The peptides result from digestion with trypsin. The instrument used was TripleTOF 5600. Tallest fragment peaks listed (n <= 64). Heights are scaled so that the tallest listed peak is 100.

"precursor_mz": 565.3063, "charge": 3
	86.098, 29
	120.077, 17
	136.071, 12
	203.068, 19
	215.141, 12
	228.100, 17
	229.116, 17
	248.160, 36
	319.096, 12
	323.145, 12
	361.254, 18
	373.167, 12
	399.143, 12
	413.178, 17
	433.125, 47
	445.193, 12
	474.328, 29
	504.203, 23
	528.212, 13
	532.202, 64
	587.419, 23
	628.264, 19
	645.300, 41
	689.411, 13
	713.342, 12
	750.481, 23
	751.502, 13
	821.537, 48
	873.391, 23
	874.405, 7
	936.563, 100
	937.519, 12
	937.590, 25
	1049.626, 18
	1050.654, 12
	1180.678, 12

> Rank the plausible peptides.
#1 DSDDVLIDAYLLLTK: 0.99

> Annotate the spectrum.
86.098 (Imm-L/I); 203.068 (b(2)); 248.160 (y(2)); 361.254 (y(3)); 433.125 (b(4)); 474.328 (y(4)); 532.202 (b(5)); 587.419 (y(5)); 750.481 (y(6)); 873.391 (b(8)); 936.563 (y(8)); 1049.626 (y(9))

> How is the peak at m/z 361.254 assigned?
At m/z 361.254 the ion is y(3), which denotes the last 3 residues (LTK), charge 1+.